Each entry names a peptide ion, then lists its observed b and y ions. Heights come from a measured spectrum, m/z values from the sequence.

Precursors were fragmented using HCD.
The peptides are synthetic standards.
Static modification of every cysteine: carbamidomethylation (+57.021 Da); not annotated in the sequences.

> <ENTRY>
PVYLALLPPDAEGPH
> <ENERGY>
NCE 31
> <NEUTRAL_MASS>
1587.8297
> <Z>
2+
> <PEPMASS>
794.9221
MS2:
156.077, 0.050 [y1]
197.128, 0.150 [b2]
253.130, 0.030 [y2]
310.151, 0.060 [y3]
360.192, 0.250 [b3]
410.185, 0.010 [y8++]
439.194, 0.030 [y4]
473.276, 0.130 [b4]
510.231, 0.110 [y5]
544.313, 0.290 [b5]
625.258, 0.030 [y6]
657.397, 0.270 [b6]
722.310, 0.070 [y7]
770.481, 0.040 [b7]
819.363, 1.000 [y8]
932.447, 0.150 [y9]
1045.531, 0.080 [y10]
1116.568, 0.080 [y11]
1229.652, 0.030 [y12]
1392.716, 0.020 [y13]
//

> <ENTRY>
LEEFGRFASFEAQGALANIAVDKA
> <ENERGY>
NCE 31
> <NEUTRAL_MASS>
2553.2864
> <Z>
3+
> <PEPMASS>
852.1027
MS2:
218.150, 0.290 [y2]
243.134, 0.680 [b2]
333.177, 0.530 [y3]
372.177, 0.280 [b3]
432.245, 0.360 [y4]
503.282, 0.630 [y5]
519.256, 0.150 [b9++]
592.790, 0.070 [b10++]
616.366, 0.180 [y6]
657.312, 0.380 [b11++]
692.830, 0.200 [b12++]
730.409, 0.450 [y7]
732.367, 0.120 [b6]
756.859, 0.140 [b13++]
785.370, 0.420 [b14++]
801.446, 0.830 [y8]
820.889, 0.150 [b15++]
879.436, 0.110 [b7]
914.531, 0.570 [y9]
950.473, 0.380 [b8]
985.568, 0.340 [y10]
1018.532, 0.050 [y20++]
1026.513, 0.110 [b19++]
1037.505, 0.350 [b9]
1042.589, 1.000 [y11]
1092.066, 0.080 [y21++]
1156.587, 0.180 [y22++]
1170.648, 0.210 [y12]
1184.573, 0.340 [b10]
1241.685, 0.190 [y13]
1313.616, 0.480 [b11]
1370.727, 0.050 [y14]
1384.653, 0.370 [b12]
1512.712, 0.110 [b13]
//

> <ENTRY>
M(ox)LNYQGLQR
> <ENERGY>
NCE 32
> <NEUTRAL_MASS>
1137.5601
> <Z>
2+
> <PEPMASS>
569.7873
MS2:
175.119, 0.150 [y1]
261.127, 0.390 [b2]
303.178, 0.120 [y2]
375.170, 0.190 [b3]
382.706, 0.010 [y6++]
416.262, 0.050 [y3]
473.283, 0.520 [y4]
538.233, 0.040 [b4]
601.342, 0.380 [y5]
764.405, 0.580 [y6]
878.448, 1.000 [y7]
991.532, 0.130 [y8]
//

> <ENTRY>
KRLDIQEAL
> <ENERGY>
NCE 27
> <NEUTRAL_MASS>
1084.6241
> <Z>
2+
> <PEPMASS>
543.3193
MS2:
132.102, 0.240 [y1]
203.139, 0.260 [y2]
285.203, 0.030 [b2]
332.182, 0.060 [y3]
377.732, 0.130 [b6++]
442.253, 0.570 [b7++]
460.240, 0.070 [y4]
477.772, 1.000 [b8++]
513.314, 0.180 [b4]
626.398, 0.160 [b5]
754.457, 0.390 [b6]
883.500, 0.420 [b7]
954.537, 0.200 [b8]
957.536, 0.020 [y8]
//

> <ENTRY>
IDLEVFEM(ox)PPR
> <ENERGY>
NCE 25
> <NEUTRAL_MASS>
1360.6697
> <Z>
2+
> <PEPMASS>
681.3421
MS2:
175.119, 0.020 [y1]
229.118, 0.200 [b2]
272.172, 0.020 [y2]
342.202, 0.240 [b3]
369.224, 0.350 [y3]
446.223, 0.030 [y7++]
471.245, 0.290 [b4]
510.745, 0.020 [y8++]
516.260, 0.170 [y4]
567.287, 0.140 [y9++]
570.313, 0.190 [b5]
645.302, 0.290 [y5]
717.382, 0.050 [b6]
792.371, 1.000 [y6]
846.424, 0.040 [b7]
891.439, 0.620 [y7]
993.460, 0.070 [b8]
1020.482, 0.290 [y8]
1133.566, 0.080 [y9]
1248.593, 0.070 [y10]
//